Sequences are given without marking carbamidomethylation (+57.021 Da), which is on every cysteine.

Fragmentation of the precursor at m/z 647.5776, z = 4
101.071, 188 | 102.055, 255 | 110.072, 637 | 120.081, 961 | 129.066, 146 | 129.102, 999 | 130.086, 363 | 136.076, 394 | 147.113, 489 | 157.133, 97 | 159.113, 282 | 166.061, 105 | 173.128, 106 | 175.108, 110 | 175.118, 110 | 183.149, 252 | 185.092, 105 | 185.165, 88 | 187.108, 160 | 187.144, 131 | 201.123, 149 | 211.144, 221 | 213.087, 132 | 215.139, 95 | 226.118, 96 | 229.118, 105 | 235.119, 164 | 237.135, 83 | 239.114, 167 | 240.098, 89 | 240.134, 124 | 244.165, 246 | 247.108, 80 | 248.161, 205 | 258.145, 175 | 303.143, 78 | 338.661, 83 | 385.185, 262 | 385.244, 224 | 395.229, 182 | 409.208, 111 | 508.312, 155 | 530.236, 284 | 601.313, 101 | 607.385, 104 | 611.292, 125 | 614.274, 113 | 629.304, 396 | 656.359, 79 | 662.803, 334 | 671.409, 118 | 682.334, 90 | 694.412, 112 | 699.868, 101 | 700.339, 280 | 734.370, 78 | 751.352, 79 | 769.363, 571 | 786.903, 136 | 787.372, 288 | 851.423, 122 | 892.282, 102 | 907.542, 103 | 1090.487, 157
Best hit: HTFSGVASVESSSGEAFHVGKTPIVG (0.99)
Modified residues: none | Calculated monoisotopic mass: 2586.2714 Da | Intensity explained: 44% | Bond coverage: 13 of 25 | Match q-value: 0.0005 | Taxon: Bos taurus
Fragment ions:
m/z 120.081: F immonium
m/z 110.072: H immonium
m/z 769.363: b8-H2O+
m/z 629.304: b6+
m/z 787.372: b8+
m/z 530.236: b5+
m/z 700.339: b7+
m/z 385.185: b8-H2O++
m/z 102.055: E immonium
m/z 385.244: y4+
m/z 258.145: int. VAS
m/z 239.114: b2+
m/z 786.903: y16++
m/z 611.292: b6-H2O+
m/z 240.134: int. VAS-H2O
m/z 851.423: y17++
m/z 671.409: y7+
m/z 175.108: y2+
m/z 907.542: y9+
m/z 699.868: y14++
m/z 601.313: a6+
m/z 682.334: b7-H2O+
m/z 656.359: y13++

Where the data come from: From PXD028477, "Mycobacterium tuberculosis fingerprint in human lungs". Species listed for the study: Homo sapiens and Mycobacterium tuberculosis H37Rv. Experimental condition: material: exhaled breath condensate; extract: total protein, trypsin digest. Digestion was done with trypsin. What were the spectra measured on? Q Exactive HF-X.